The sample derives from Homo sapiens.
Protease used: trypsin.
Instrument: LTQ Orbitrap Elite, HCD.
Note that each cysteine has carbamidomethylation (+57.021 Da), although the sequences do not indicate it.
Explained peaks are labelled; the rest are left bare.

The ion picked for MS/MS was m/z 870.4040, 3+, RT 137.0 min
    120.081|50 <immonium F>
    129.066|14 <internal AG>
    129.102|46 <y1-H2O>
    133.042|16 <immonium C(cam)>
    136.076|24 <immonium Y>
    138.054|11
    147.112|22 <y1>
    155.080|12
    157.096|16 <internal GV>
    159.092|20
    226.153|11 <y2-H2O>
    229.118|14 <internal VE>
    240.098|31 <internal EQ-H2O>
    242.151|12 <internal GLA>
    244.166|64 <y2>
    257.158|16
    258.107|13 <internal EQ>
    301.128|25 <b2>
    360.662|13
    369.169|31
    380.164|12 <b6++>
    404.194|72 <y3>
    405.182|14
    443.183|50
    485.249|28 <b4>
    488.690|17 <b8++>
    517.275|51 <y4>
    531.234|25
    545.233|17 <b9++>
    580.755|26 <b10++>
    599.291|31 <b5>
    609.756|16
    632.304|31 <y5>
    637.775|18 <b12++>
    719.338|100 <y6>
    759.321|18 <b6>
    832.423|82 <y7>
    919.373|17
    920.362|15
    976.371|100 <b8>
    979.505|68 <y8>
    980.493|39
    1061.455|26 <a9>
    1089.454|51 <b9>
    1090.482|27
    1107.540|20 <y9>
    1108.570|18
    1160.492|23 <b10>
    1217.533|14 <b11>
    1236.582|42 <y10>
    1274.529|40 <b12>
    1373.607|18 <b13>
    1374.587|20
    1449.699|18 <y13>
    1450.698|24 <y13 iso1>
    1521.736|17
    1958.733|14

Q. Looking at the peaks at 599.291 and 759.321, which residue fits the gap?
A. The observed gap, 160.030, agrees with the residue mass of cysteine (C) with carbamidomethylation, 160.031.

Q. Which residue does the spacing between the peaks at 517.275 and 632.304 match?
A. The gap is 115.029, which matches aspartate (D), residue mass 115.027.

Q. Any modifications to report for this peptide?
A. No modifications to list.

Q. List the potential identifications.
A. HYALNCCGLAGGVEQFISDICPK
Confidence: secure

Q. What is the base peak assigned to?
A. Assignment for m/z 976.371: b8, i.e. the first 8 residues (HYALNCCG), charge 1+.

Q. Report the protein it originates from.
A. CD9 antigen (CD9, P21926), residues 147 to 169.